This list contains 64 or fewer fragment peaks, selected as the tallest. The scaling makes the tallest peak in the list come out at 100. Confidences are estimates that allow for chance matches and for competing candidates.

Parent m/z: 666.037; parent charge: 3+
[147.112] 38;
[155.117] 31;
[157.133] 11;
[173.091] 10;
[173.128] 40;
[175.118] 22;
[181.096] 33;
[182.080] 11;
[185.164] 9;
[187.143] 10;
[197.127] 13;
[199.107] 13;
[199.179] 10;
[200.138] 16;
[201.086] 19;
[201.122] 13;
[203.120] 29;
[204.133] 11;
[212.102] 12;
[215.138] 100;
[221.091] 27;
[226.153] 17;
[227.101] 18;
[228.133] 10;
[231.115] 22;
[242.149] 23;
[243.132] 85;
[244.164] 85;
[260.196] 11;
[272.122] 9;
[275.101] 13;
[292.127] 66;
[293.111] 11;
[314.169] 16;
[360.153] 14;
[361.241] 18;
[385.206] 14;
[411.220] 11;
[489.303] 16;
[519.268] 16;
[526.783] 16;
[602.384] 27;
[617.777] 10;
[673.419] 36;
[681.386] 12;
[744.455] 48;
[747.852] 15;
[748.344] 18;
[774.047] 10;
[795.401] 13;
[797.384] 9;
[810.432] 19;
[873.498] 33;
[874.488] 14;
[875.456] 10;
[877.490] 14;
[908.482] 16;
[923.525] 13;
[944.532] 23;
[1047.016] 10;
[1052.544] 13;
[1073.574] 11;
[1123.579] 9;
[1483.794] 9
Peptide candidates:
1) LEAAKPALEEAEAALQTIK (confidence 98%)
PTMs: none
Formula: C88H150N22O30
Theoretical neutral mass: 1995.0888 Da
Explained intensity: 49%
Bonds covered: 15 of 18
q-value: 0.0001
Protein match: AAA+ ATPase domain-containing protein (TRIADDRAFT_56504, B3RYB9)
Residues: 3216-3234
Precursor neutral mass: 1995.089 Da
Peak annotations: 147.112 (y1) | 260.196 (y2) | 361.241 (y3) | 489.303 (y4) | 602.384 (y5) | 673.419 (y6) | 744.455 (y7) | 873.498 (y8) | 944.532 (y9) | 1073.574 (y10) | 1483.794 (y14) | 877.490 (y17^2) | 243.132 (b2) | 314.169 (b3) | 385.206 (b4) | 681.386 (b7) | 923.525 (b9) | 1052.544 (b10) | 526.783 (b10^2) | 1123.579 (b11) | 215.138 (a2) | 173.091 (internal-EA-CO) | 200.138 (internal-AK) | 201.086 (internal-EA) | 226.153 (internal-KP) | 242.149 (internal-LQ) | 272.122 (internal-EAA) | 411.220 (internal-PALE)

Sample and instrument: Organism(s): Trichoplax sp. H2. Sample details: material: whole animals. Enzymatic digestion was performed using trypsin. Peptides were fragmented with HCD and the spectra were recorded on Q Exactive.